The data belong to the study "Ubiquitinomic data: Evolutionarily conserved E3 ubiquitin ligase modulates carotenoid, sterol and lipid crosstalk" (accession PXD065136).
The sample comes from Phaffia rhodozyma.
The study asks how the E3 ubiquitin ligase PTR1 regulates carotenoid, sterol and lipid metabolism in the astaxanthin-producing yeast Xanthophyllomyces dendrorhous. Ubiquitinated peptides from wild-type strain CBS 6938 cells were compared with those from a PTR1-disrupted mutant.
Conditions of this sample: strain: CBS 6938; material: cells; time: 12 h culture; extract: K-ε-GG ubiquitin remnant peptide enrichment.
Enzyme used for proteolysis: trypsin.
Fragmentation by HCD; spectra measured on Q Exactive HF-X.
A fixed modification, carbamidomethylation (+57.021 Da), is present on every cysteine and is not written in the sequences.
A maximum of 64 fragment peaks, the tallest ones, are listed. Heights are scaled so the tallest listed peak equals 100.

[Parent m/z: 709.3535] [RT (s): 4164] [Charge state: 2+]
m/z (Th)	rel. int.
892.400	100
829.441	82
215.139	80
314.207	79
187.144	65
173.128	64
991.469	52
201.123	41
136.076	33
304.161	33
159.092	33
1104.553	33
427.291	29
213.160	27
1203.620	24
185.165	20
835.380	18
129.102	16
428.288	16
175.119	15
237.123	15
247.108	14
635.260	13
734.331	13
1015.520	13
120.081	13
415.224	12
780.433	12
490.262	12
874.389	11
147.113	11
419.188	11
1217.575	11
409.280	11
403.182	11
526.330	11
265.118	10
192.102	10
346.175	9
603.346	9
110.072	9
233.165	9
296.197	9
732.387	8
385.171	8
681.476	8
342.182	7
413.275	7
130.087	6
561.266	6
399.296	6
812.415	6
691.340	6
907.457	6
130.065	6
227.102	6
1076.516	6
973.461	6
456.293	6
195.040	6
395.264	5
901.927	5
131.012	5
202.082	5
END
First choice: SLSDWPEINQTK, probability 0.99
PTMs: none
Calculated monoisotopic mass: 1416.6885 Da
Mass error: +2.8 ppm
Organism: Phaffia rhodozyma
Order taken from the database: S1-L2, S3-D4, N9-T11
Marked peaks: 147.113 is y1, 490.262 is y4, 603.346 is y5, 732.387 is y6, 829.441 is y7, 415.224 is y7^2+, 1015.520 is y8, 1217.575 is y10, 201.123 is b2, 403.182 is b4, 129.102 is y1-H2O, 130.087 is y1-NH3, 812.415 is y7-NH3, 385.171 is b4-H2O, 173.128 is a2, 159.092 is immonium W
Likely also present: TIVLVGTVTDDER [z=2] - 175.119 is y1, 215.139 is b2, 304.161 is y2, 314.207 is b3, 419.188 is y3, 427.291 is b4, 635.260 is y5, 734.331 is y6, 835.380 is y7, 892.400 is y8, 991.469 is y9, 1104.553 is y10, 1203.620 is y11